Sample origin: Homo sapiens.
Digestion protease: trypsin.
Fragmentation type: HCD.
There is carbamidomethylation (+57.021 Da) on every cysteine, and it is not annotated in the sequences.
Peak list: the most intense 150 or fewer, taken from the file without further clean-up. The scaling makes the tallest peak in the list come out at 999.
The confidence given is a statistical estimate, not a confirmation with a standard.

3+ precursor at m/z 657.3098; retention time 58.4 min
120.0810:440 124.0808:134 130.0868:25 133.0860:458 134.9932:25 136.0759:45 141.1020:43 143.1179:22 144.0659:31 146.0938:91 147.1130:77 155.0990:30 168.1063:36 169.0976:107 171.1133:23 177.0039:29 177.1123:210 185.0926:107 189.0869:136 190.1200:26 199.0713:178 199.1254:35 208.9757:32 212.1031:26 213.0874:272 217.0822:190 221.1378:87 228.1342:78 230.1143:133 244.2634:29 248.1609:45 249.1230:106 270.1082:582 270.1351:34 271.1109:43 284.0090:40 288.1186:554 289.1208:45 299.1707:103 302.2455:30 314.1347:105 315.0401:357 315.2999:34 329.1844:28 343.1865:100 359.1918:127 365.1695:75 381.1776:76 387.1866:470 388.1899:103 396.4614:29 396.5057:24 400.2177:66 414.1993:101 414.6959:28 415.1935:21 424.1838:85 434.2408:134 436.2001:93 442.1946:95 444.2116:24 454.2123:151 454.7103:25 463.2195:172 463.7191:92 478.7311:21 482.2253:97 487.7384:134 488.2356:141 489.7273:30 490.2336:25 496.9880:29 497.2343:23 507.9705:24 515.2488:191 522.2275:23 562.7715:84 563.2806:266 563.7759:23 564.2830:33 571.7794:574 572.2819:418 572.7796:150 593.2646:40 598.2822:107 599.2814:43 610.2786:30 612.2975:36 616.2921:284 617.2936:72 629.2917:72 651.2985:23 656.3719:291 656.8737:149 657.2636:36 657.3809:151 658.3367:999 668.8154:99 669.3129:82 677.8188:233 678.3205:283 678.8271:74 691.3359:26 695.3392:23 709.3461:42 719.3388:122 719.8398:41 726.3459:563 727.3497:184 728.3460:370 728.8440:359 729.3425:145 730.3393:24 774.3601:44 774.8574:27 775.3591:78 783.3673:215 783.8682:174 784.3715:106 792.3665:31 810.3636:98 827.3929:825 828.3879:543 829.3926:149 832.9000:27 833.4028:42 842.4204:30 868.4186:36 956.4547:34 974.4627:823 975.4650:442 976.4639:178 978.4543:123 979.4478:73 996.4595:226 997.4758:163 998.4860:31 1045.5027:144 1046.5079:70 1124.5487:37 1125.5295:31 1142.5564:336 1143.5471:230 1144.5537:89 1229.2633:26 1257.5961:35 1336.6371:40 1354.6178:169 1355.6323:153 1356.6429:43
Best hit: DTAVQTPDPAFTYEWTK
ID confidence: 99%
Mods: none; Mass error: -1.5 ppm; Matched intensity: 70%; Backbone bonds with an ion: 15 of 16; Protein match: Uncharacterized protein C19orf44 (C19orf44, Q9H6X5); Protein positions: 530-546; Organism: Homo sapiens; Residues the ladder does not order: D1-T2
Matched peaks:
- 120.0810: imm(F)
- 130.0868: y1-17
- 136.0759: imm(Y)
- 141.1020: internal PA-28
- 143.1179: internal AV-28
- 147.1130: y1
- 169.0976: internal PA
- 171.1133: internal AV
- 185.0926: internal PD-28
- 189.0869: a2
- 199.0713: b2-18
- 212.1031: internal QT-18
- 213.0874: internal PD
- 217.0822: b2
- 228.1342: internal VQ
- 230.1143: internal QT
- 248.1609: y2
- 249.1230: internal FT
- 270.1082: b3-18
- 271.1109: b3-18 iso1
- 288.1186: b3
- 289.1208: b3 iso1
- 299.1707: internal AVQ
- 314.1347: internal TPD
- 329.1844: internal VQT
- 359.1918: a4
- 381.1776: internal PDPA
- 387.1866: b4
- 388.1899: b4 iso1
- 400.2177: internal TAVQ
- 414.1993: y6^2
- 434.2408: y3
- 442.1946: internal QTPD
- 478.7311: y7-18^2
- 487.7384: y7^2
- 488.2356: y7^2 iso1
- 497.2343: b5-18
- 515.2488: b5
- 562.7715: y9-18^2
- 563.2806: y4
- 564.2830: y4 iso1
- 571.7794: y9^2
- 572.2819: y9^2 iso1
- 572.7796: y9^2 iso2
- 598.2822: b6-18
- 599.2814: b6-18 iso1
- 616.2921: b6
- 617.2936: b6 iso1
- 629.2917: y10^2
- 651.2985: p-18^3
- 668.8154: y11-18^2
- 669.3129: y11-18^2 iso1
- 677.8188: y11^2
- 678.3205: y11^2 iso1
- 678.8271: y11^2 iso2
- 695.3392: b7-18
- 719.3388: y12-18^2
- 719.8398: y12-18^2 iso1
- 726.3459: y5
- 727.3497: y5 iso1
- 728.3460: y12^2
- 728.8440: y12^2 iso1
- 729.3425: y12^2 iso2
- 783.3673: y13-18^2
- 783.8682: y13-18^2 iso1
- 784.3715: y13-18^2 iso2
- 792.3665: y13^2
- 810.3636: b8-18
- 827.3929: y6
- 832.9000: y14-18^2
- 833.4028: y14-17^2
- 868.4186: y15-18^2
- 956.4547: y7-18
- 974.4627: y7
- 975.4650: y7 iso1
- 976.4639: y7 iso2
- 978.4543: b10-18
- 996.4595: b10
- 1045.5027: y8
- 1046.5079: y8 iso1
- 1124.5487: y9-18
- 1125.5295: b11-18
- 1142.5564: y9
- 1257.5961: y10
- 1336.6371: y11-18
- 1354.6178: y11
- 1355.6323: y11 iso1
- 1356.6429: y11 iso2